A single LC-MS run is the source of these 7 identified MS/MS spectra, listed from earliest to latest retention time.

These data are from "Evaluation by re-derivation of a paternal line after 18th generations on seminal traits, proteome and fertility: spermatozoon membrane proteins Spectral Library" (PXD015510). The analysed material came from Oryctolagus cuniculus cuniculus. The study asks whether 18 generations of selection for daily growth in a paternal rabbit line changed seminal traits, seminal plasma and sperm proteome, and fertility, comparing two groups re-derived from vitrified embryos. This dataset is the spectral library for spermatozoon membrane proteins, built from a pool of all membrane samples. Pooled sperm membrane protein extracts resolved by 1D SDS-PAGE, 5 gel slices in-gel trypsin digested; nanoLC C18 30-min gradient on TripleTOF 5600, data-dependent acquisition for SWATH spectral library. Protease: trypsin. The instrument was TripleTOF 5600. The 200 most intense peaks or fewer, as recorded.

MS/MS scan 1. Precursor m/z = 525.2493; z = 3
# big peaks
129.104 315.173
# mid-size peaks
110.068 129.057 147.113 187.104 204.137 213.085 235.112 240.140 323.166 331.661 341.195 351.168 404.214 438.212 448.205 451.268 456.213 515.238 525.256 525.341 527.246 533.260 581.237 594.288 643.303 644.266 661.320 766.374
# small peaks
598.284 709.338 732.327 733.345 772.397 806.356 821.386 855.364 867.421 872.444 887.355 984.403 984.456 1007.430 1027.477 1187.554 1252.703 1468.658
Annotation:
m/z 147.113: y(1)
m/z 204.137: y(2)
m/z 404.214: y(4)
m/z 533.260: y(5)
m/z 661.320: y(6)
m/z 1187.554: y(11)
m/z 594.288: y(11)^2
m/z 129.104: y(1)-H2O
m/z 315.173: y(3)-H2O
m/z 515.238: y(5)-H2O
m/z 643.303: y(6)-H2O
m/z 709.338: b(6)-H2O
m/z 448.205: b(8)-H2O^2
m/z 525.256: prec^3
m/z 456.213: int. PDKD
m/z 527.246: int. PDKDA
Best match: EEKPDKDAQEAEGK
Estimated probability: 90%
PTMs: none
Cleavages seen: 6 of 13
Protein: Brain abundant membrane attached signal protein 1 (BASP1, A0A5F9CFU9)
Location: 75-88
Organism: Oryctolagus cuniculus
Observed mass: 1572.726 Da
Order not fixed by the main ion series: E1-K3, P4-A8, A11-E12

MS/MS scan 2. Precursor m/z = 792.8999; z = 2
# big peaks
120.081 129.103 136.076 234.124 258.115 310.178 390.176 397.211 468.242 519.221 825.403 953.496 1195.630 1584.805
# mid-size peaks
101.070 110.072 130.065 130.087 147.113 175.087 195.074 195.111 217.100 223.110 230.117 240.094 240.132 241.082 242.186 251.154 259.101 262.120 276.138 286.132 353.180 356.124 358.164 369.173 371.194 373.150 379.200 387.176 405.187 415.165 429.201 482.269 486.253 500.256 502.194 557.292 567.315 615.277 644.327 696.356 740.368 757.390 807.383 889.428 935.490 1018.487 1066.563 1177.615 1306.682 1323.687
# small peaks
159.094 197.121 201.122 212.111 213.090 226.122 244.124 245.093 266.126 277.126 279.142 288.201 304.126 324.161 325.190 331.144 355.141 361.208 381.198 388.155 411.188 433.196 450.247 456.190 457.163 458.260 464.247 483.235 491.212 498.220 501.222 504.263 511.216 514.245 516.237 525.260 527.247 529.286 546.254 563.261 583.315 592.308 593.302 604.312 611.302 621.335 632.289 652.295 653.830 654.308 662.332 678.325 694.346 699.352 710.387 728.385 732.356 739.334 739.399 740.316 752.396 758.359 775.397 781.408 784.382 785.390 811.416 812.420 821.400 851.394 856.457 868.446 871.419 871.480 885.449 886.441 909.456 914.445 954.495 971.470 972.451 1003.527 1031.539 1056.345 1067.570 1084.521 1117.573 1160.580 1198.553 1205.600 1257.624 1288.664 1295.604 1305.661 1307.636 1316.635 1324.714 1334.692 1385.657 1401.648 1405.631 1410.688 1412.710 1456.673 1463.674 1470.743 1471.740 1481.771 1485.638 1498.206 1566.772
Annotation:
m/z 147.113: y(1)
m/z 310.178: y(2)
m/z 397.211: y(3)
m/z 468.242: y(4)
m/z 567.315: y(5)
m/z 696.356: y(6)
m/z 825.403: y(7)
m/z 953.496: y(8)
m/z 1066.563: y(9)
m/z 1195.630: y(10)
m/z 1323.687: y(11)
m/z 662.332: y(11)^2
m/z 1470.743: y(12)
m/z 262.120: b(2)
m/z 390.176: b(3)
m/z 519.221: b(4)
m/z 889.428: b(7)
m/z 1018.487: b(8)
m/z 1117.573: b(9)
m/z 129.103: y(1)-H2O
m/z 130.087: y(1)-NH3
m/z 379.200: y(3)-H2O
m/z 807.383: y(7)-H2O
m/z 935.490: y(8)-H2O
m/z 1177.615: y(10)-H2O
m/z 1305.661: y(11)-H2O
m/z 653.830: y(11)-NH3^2
m/z 245.093: b(2)-NH3
m/z 373.150: b(3)-NH3
m/z 502.194: b(4)-NH3
m/z 615.277: b(5)-NH3
m/z 871.419: b(7)-H2O
m/z 1257.624: b(11)-H2O
m/z 234.124: a(2)
m/z 784.382: prec-NH3^2
m/z 242.186: int. IK
m/z 353.180: int. QEI-H2O
m/z 358.164: int. EEV
m/z 371.194: int. QEI
m/z 429.201: int. EEVA
m/z 486.253: int. KEEV
m/z 101.070: immonium Q
m/z 120.081: immonium F
m/z 136.076: immonium Y
m/z 954.495: y(8)+i
m/z 1067.570: y(9)+i
m/z 1471.740: y(12)+i
Best match: NFQEIKEEVASYK
Estimated probability: 99%
PTMs: none
Cleavages seen: 12 of 12
Protein: Carboxypeptidase Q (CPQ, G1T7A8)
Location: 32-44
Organism: Oryctolagus cuniculus
Observed mass: 1583.785 Da
Order not fixed by the main ion series: none

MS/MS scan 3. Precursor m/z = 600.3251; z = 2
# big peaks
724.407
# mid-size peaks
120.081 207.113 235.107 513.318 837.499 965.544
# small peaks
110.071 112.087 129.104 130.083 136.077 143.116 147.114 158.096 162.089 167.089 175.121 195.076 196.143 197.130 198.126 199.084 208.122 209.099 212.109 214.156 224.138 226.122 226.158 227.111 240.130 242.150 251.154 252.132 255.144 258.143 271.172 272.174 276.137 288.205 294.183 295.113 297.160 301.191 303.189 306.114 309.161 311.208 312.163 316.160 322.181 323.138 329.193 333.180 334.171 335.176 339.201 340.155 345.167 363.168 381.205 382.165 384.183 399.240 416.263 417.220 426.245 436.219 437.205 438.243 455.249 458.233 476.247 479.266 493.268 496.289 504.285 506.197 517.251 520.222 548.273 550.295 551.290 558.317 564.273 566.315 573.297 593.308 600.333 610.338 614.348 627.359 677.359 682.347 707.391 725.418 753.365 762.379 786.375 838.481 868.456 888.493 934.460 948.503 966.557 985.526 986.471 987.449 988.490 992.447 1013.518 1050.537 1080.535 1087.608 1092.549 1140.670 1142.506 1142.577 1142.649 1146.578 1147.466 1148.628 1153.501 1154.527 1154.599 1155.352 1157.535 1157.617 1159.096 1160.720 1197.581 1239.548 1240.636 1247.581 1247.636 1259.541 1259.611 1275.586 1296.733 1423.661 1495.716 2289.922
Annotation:
m/z 175.121: y(1)
m/z 288.205: y(2)
m/z 416.263: y(3)
m/z 513.318: y(4)
m/z 627.359: y(5)
m/z 724.407: y(6)
m/z 837.499: y(7)
m/z 965.544: y(8)
m/z 235.107: b(2)
m/z 363.168: b(3)
m/z 476.247: b(4)
m/z 573.297: b(5)
m/z 158.096: y(1)-NH3
m/z 271.172: y(2)-NH3
m/z 399.240: y(3)-NH3
m/z 496.289: y(4)-NH3
m/z 610.338: y(5)-NH3
m/z 707.391: y(6)-NH3
m/z 458.233: b(4)-H2O
m/z 207.113: a(2)
m/z 600.333: prec^2
m/z 214.156: int. QL-CO
m/z 242.150: int. QL
m/z 276.137: int. FQ
m/z 339.201: int. QLP
m/z 112.087: immonium R-NH3
m/z 120.081: immonium F
Best match: SFQLPNPQIR
Estimated probability: 90%
PTMs: none
Cleavages seen: 8 of 9
Observed mass: 1198.636 Da
Order not fixed by the main ion series: S1-F2

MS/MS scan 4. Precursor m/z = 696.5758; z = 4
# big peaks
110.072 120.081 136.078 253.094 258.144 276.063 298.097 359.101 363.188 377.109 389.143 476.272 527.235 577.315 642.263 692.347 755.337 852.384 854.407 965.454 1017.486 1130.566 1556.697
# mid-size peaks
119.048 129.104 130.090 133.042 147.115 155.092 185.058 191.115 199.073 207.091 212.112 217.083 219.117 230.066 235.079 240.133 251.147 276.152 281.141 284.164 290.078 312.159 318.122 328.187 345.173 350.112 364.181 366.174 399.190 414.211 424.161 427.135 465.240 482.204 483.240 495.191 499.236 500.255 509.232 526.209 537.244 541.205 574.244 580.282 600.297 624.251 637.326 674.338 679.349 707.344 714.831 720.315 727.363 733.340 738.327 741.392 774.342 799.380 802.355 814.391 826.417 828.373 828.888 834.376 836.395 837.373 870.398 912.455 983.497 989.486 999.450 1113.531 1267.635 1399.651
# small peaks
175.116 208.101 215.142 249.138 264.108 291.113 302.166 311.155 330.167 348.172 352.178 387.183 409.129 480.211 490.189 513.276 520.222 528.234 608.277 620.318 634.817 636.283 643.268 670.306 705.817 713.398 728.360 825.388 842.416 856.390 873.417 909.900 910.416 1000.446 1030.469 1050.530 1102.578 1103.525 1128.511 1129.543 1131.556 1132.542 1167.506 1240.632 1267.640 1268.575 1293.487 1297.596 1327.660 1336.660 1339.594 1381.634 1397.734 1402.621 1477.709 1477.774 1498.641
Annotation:
m/z 147.115: y(1)
m/z 276.152: y(2)
m/z 363.188: y(3)
m/z 476.272: y(4)
m/z 577.315: y(5)
m/z 692.347: y(6)
m/z 852.384: y(7)
m/z 965.454: y(8)
m/z 483.240: y(8)^2
m/z 1128.511: y(9)
m/z 219.117: b(2)
m/z 527.235: b(5)
m/z 642.263: b(6)
m/z 755.337: b(7)
m/z 854.407: b(8)
m/z 1017.486: b(9)
m/z 1130.566: b(10)
m/z 1267.635: b(11)
m/z 1556.697: b(13)
m/z 828.373: b(14)^2
m/z 909.900: b(15)^2
m/z 129.104: y(1)-H2O
m/z 258.144: y(2)-H2O
m/z 345.173: y(3)-H2O
m/z 674.338: y(6)-H2O
m/z 834.376: y(7)-H2O
m/z 1339.594: y(11)-NH3
m/z 670.306: y(11)-NH3^2
m/z 1498.641: y(12)-H2O
m/z 509.232: b(5)-H2O
m/z 624.251: b(6)-H2O
m/z 738.327: b(7)-NH3
m/z 836.395: b(8)-H2O
m/z 837.373: b(8)-NH3
m/z 999.450: b(9)-H2O
m/z 1113.531: b(10)-NH3
m/z 705.817: b(12)-NH3^2
m/z 191.115: a(2)
m/z 826.417: a(8)
m/z 989.486: a(9)
m/z 199.073: int. DT-H2O
m/z 217.083: int. DT
m/z 253.094: int. HD
m/z 276.063: int. C[+57.0215]D
m/z 298.097: int. HC[+57.0215]
m/z 328.187: int. DLV
m/z 330.167: int. DTL
m/z 414.211: int. YLH
m/z 424.161: int. GNHD
m/z 526.209: int. HC[+57.0215]EV
m/z 574.244: int. YLHC[+57.0215]
m/z 110.072: immonium H
m/z 120.081: immonium F
m/z 133.042: immonium C(cam)
m/z 136.078: immonium Y
m/z 528.234: b(5)+i
m/z 643.268: b(6)+i
m/z 1000.446: b(9)-H2O+i
Best match: FAGNHDLVYLHC[+57.0215]EVYLC[+57.0215]DTLSEK
Estimated probability: 99%
PTMs: carbamidomethylation on C12 and carbamidomethylation on C17
Cleavages seen: 18 of 22
Protein: Uromodulin (UMOD, A0A5F9CJT7)
Location: 595-617
Organism: Oryctolagus cuniculus
Observed mass: 2782.274 Da
Order not fixed by the main ion series: F1-A2, G3-H5, C12-E13

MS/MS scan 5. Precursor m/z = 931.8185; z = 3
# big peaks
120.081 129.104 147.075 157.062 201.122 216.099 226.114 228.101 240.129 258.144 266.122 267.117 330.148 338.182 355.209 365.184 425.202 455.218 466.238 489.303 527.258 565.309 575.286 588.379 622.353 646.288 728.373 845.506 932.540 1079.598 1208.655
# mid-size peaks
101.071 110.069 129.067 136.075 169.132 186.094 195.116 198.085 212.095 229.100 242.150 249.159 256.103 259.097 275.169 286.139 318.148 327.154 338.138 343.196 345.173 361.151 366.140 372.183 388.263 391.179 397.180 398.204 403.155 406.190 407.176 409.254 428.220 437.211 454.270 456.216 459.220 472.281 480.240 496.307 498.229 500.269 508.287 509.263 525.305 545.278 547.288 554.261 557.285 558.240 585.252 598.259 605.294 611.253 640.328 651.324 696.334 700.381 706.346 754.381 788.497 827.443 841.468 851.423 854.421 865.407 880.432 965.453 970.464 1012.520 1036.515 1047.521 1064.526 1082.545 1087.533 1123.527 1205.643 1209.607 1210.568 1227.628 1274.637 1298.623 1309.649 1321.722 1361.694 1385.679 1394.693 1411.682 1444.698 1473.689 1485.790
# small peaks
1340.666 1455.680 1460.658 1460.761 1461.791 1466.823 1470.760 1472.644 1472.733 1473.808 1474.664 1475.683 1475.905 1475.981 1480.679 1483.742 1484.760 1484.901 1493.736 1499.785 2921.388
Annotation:
m/z 275.169: y(2)
m/z 388.263: y(3)
m/z 489.303: y(4)
m/z 588.379: y(5)
m/z 788.497: y(7)
m/z 845.506: y(8)
m/z 1079.598: y(10)
m/z 1208.655: y(11)
m/z 1321.722: y(12)
m/z 646.288: b(8)
m/z 1210.568: b(13)
m/z 1309.649: b(14)
m/z 1472.733: b(15)
m/z 129.104: y(1)-H2O
m/z 258.144: y(2)-NH3
m/z 472.281: y(4)-NH3
m/z 157.062: b(2)-H2O
m/z 228.101: b(3)-H2O
m/z 1064.526: b(12)-H2O
m/z 1455.680: b(15)-NH3
m/z 147.075: a(2)
m/z 198.085: int. SAG-H2O
m/z 216.099: int. SAG
m/z 338.182: int. SLH
m/z 343.196: int. TLQ
m/z 466.238: int. SLHQ
m/z 101.071: immonium Q
m/z 110.069: immonium H
m/z 120.081: immonium F
m/z 136.075: immonium Y
Best match: SSAGGTNAVSLHQVYIEFSGSLVTLQK
Estimated probability: 90%
PTMs: none
Cleavages seen: 12 of 26
Protein: Zonadhesin (ZAN, P57999)
Location: 1434-1460
Organism: Oryctolagus cuniculus
Observed mass: 2792.434 Da
Order not fixed by the main ion series: S1-A8, V9-Q13, F18-S19, S21-L22, Q26-K27

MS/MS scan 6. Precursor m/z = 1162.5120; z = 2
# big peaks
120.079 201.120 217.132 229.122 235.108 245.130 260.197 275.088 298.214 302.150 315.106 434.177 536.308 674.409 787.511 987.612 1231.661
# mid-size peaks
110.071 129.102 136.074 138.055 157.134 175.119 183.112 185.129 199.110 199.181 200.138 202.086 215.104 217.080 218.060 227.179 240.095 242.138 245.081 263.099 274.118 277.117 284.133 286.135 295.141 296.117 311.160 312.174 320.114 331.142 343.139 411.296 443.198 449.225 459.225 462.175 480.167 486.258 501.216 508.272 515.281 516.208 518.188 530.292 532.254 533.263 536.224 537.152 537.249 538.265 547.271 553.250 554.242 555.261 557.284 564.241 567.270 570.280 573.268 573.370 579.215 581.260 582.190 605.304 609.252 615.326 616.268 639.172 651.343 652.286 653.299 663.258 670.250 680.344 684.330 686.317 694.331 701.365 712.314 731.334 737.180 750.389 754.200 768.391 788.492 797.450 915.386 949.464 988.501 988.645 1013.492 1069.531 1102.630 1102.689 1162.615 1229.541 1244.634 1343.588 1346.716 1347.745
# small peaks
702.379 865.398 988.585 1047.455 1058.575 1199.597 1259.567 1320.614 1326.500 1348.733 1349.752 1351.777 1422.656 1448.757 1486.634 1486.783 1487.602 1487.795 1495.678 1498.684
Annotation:
m/z 260.197: y(2)
m/z 536.308: y(4)
m/z 651.343: y(5)
m/z 750.389: y(6)
m/z 1069.531: y(9)
m/z 1229.541: y(10)
m/z 1343.588: y(11)
m/z 274.118: b(2)
m/z 331.142: b(3)
m/z 129.102: y(1)-H2O
m/z 120.079: immonium F
Best match: IC[+57.0215]GPFFVC[+57.0215]NC[+57.0215]FGDVDFEIK
Estimated probability: 90%
PTMs: carbamidomethylation on C2, carbamidomethylation on C8 and carbamidomethylation on C10
Cleavages seen: 9 of 18
Protein: Phospholipid scramblase (PLSCR1, G1TPG1)
Location: 212-230
Organism: Oryctolagus cuniculus
Observed mass: 2323.009 Da
Order not fixed by the main ion series: I1-C2, P4-C8, F11-D13, F16-E17, I18-K19

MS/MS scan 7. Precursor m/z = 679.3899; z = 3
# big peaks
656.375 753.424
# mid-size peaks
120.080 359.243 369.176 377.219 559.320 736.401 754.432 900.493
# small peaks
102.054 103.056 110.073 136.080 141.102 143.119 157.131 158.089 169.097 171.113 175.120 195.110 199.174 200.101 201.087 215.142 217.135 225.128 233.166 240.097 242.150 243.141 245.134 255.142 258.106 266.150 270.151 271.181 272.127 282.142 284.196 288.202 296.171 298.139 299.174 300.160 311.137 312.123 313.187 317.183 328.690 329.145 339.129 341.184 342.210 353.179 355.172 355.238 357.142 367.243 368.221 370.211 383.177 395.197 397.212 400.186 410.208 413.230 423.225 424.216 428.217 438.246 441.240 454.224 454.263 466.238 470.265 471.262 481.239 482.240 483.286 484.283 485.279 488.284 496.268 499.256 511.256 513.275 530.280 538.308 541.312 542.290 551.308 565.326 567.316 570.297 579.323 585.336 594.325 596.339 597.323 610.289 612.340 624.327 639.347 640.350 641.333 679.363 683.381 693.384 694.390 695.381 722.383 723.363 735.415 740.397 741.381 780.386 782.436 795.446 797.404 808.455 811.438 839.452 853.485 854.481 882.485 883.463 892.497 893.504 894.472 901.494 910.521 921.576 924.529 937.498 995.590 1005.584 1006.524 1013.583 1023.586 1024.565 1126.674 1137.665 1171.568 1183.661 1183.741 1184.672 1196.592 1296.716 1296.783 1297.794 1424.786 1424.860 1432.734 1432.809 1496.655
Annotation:
m/z 175.120: y(1)
m/z 288.202: y(2)
m/z 359.243: y(3)
m/z 488.284: y(4)
m/z 559.320: y(5)
m/z 656.375: y(6)
m/z 328.690: y(6)^2
m/z 753.424: y(7)
m/z 377.219: y(7)^2
m/z 900.493: y(8)
m/z 1013.583: y(9)
m/z 1126.674: y(10)
m/z 1183.661: y(11)
m/z 1296.783: y(12)
m/z 171.113: b(2)
m/z 300.160: b(3)
m/z 428.217: b(4)
m/z 499.256: b(5)
m/z 612.340: b(6)
m/z 740.397: b(7)
m/z 853.485: b(8)
m/z 910.521: b(9)
m/z 1023.586: b(10)
m/z 271.181: y(2)-NH3
m/z 342.210: y(3)-NH3
m/z 470.265: y(4)-H2O
m/z 471.262: y(4)-NH3
m/z 541.312: y(5)-H2O
m/z 542.290: y(5)-NH3
m/z 639.347: y(6)-NH3
m/z 735.415: y(7)-H2O
m/z 736.401: y(7)-NH3
m/z 882.485: y(8)-H2O
m/z 883.463: y(8)-NH3
m/z 995.590: y(9)-H2O
m/z 924.529: y(17)-H2O^2
m/z 282.142: b(3)-H2O
m/z 410.208: b(4)-H2O
m/z 481.239: b(5)-H2O
m/z 594.325: b(6)-H2O
m/z 722.383: b(7)-H2O
m/z 723.363: b(7)-NH3
m/z 892.497: b(9)-H2O
m/z 1005.584: b(10)-H2O
m/z 143.119: a(2)
m/z 141.102: int. PA-CO
m/z 169.097: int. PA
m/z 201.087: int. AE
m/z 242.150: int. LQ
m/z 266.150: int. PPA
m/z 272.127: int. AEA
m/z 284.196: int. LGL
m/z 298.139: int. PAE
m/z 299.174: int. QLG
m/z 311.137: int. AEQ-H2O
m/z 313.187: int. QAL
m/z 329.145: int. AEQ
m/z 355.238: int. LQL
m/z 369.176: int. PAEA
m/z 395.197: int. PPAE
m/z 400.186: int. AEQA
m/z 102.054: immonium E
m/z 120.080: immonium F
m/z 640.350: y(6)-NH3+i
m/z 754.432: y(7)+i
m/z 854.481: b(8)+i
m/z 893.504: b(9)-H2O+i
m/z 901.494: y(8)+i
m/z 1184.672: y(11)+i
Best match: VAEQALQLGLLFPPAEALR
Estimated probability: 99%
PTMs: none
Cleavages seen: 17 of 18
Protein: Enoyl-CoA delta isomerase 1, mitochondrial (ECI1, G1U0Y6)
Location: 142-160
Organism: Oryctolagus cuniculus
Observed mass: 2035.148 Da
Order not fixed by the main ion series: V1-A2